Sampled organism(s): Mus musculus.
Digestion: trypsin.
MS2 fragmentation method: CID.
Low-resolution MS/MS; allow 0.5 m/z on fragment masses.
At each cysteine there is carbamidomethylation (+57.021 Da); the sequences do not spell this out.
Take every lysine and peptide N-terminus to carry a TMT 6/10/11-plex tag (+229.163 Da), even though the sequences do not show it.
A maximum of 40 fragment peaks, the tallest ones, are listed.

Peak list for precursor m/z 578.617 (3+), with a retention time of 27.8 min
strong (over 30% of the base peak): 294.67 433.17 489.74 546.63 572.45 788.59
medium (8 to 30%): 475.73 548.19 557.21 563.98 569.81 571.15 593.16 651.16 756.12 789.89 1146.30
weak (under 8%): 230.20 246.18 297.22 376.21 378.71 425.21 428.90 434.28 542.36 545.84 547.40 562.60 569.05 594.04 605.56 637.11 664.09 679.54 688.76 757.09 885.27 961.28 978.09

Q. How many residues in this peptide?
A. The peptide has 10 residues.

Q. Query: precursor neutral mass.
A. Mass (neutral) 1732.829 Da, computed as (m/z − 1.00728) × 3.

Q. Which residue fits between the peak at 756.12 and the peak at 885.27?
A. The observed gap, 129.15, agrees with the residue mass of glutamate (E), 129.04.

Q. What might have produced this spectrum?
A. RSDTCEYCGK
Posterior probability: 99%

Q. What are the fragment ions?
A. 294.67 = b3^2+ | 297.22 = y3^2+ | 376.21 = y1 | 378.71 = y4^2+ | 425.21 = b5^2+ | 433.17 = y2 | 434.28 = y2 iso1 | 489.74 = b6^2+ | 571.15 = b7^2+ or b3-NH3 | 572.45 = parent-H2O^3+ | 593.16 = y3 | 594.04 = y3 iso1 | 651.16 = b8^2+ | 679.54 = b9^2+ | 756.12 = y4 | 757.09 = y4 iso1 | 885.27 = y5 | 961.28 = b6-NH3 | 978.09 = b6 | 1146.30 = y7

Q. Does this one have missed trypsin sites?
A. The sequence shows 1: after R1.

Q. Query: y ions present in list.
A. y1, y2, y3, y4, y5 and y7.

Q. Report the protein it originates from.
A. BCL11 transcription factor A (Bcl11a, Q9QYE3), residues 740 to 749 (shared; other genes: 1).